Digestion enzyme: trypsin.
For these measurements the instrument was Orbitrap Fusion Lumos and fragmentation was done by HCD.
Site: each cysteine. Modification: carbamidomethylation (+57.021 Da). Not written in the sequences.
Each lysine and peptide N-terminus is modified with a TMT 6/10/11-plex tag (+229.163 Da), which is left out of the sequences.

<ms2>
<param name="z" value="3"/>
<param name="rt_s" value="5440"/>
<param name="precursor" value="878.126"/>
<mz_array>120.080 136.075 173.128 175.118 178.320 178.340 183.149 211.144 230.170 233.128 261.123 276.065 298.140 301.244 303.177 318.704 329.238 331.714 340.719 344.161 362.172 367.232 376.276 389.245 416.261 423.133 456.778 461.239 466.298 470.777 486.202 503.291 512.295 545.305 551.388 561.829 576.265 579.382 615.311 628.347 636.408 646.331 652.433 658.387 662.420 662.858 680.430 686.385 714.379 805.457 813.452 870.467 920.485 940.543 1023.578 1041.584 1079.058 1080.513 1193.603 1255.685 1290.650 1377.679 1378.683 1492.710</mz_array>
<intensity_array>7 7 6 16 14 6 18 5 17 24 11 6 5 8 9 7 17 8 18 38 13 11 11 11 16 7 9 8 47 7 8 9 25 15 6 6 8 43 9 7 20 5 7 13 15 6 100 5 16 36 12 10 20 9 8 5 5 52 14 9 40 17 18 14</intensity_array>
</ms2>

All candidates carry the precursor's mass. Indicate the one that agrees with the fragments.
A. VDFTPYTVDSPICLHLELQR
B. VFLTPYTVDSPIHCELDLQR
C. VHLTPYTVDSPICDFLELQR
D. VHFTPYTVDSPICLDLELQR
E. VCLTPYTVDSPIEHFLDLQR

It's C: VHLTPYTVDSPICDFLELQR. The matched b and y ions number 6 for A, 4 for B, 23 for C, 7 for D and 4 for E.

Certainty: 0.99
Peak identities: 120.080 imm(F); 136.075 imm(Y); 175.118 y1; 183.149 internal PI-28; 211.144 internal PI; 230.170 tag ion; 233.128 internal PY-28; 261.123 internal PY; 276.065 internal CD; 301.244 a1; 303.177 y2; 329.238 b1; 331.714 b4-18(2+); 340.719 b4(2+); 344.161 internal TPY-18; 362.172 internal TPY; 389.245 b5(2+); 416.261 y3; 423.133 internal CDF; 461.239 internal PYTV; 466.298 b2; 470.777 b6(2+); 486.202 internal PICD; 512.295 b7-18(2+); 545.305 y4; 551.388 a3; 561.829 b8-18(2+); 576.265 internal PYTVD; 579.382 b3; 628.347 b9(2+); 652.433 a4; 658.387 y5; 662.420 b4-18; 662.858 b10-18(2+); 680.430 b4; 805.457 y6; 920.485 y7; 940.543 b6; 1023.578 b7-18; 1041.584 b7; 1080.513 y8; 1193.603 y9; 1255.685 b9; 1290.650 y10; 1377.679 y11; 1378.683 y11 13C; 1492.710 y12